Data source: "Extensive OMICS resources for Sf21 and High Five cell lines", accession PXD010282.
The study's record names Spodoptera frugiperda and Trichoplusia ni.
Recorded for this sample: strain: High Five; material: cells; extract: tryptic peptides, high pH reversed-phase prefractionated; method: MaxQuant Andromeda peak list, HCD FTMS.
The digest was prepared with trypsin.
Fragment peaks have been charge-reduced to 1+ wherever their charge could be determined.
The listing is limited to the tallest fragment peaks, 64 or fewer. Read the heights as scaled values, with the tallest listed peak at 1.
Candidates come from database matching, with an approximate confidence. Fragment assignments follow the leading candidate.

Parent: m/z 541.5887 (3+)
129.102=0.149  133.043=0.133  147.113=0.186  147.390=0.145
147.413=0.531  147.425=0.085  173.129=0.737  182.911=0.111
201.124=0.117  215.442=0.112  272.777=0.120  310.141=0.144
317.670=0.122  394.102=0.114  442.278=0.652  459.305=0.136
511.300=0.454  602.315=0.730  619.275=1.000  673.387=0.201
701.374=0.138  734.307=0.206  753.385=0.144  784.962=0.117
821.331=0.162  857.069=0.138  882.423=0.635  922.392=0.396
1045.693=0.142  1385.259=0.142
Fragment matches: 147.113 [y(1) +K] | 619.275 [y(5)] | 310.141 [y(5)^2] | 734.307 [y(6) +D] | 821.331 [y(7) +S] | 922.392 [y(8) +T] | 442.278 [b(4)] | 602.315 [b(5) +C[Carbamidomethyl]] | 701.374 [b(6) +V] | 129.102 [y(1)-H2O] | 673.387 [a(6)] | 173.129 [int. VT-CO] | 201.124 [int. VT] | 133.043 [immonium C(cam)]
Proposed peptide: RATLC[Carbamidomethyl]VTSDPEMDK
P(correct): 0.99
Mods: carbamidomethylation on C5
Share of listed intensity explained: 60%
Cleavages seen: 7 of 13
Taxon: Trichoplusia ni
Residues the ladder does not order: R1-L4, P10-D13